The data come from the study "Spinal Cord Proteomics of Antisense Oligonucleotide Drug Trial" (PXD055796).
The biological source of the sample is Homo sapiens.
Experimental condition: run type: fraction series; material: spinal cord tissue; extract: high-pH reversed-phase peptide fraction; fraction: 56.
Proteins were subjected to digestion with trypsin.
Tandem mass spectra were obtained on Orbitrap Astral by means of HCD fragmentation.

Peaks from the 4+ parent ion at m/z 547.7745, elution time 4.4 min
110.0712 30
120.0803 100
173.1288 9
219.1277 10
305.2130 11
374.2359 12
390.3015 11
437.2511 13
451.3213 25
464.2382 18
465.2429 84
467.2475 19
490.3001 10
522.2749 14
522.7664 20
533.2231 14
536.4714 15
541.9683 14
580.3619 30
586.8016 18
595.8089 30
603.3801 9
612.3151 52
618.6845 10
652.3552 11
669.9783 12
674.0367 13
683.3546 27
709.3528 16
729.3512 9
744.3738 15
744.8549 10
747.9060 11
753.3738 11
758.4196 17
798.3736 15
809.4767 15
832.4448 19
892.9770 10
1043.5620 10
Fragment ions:
m/z 451.32: y1
m/z 580.36: y2
m/z 832.44: y4
m/z 467.25: y5++
m/z 595.81: y7++
m/z 652.36: y8++
m/z 464.24: y9+++
m/z 753.37: y10++
m/z 465.24: b1
m/z 612.32: b2
m/z 683.35: b3
m/z 798.37: b4
m/z 1043.56: y6-H2O
m/z 522.27: y6-H2O++
m/z 522.77: y6-NH3++
m/z 586.80: y7-H2O++
m/z 744.37: y10-H2O++
m/z 744.85: y10-NH3++
m/z 437.25: a1
m/z 110.07: H immonium
m/z 120.08: F immonium
m/z 305.21: whole tag
Suggested sequence: (tmtpro)-C(cam)FADSLEQTN(deam)HEK(tmtpro)
Probability correct: 0.95
Elemental formula: C81[13C]14H148N20[15N]4O32S
Bonds covered: 10 of 12
From protein: Reticulon-4 (RTN4, Q9NQC3)
Neutral mass: 2187.069 Da
Residues the ladder does not order: E7-Q8, N10-H11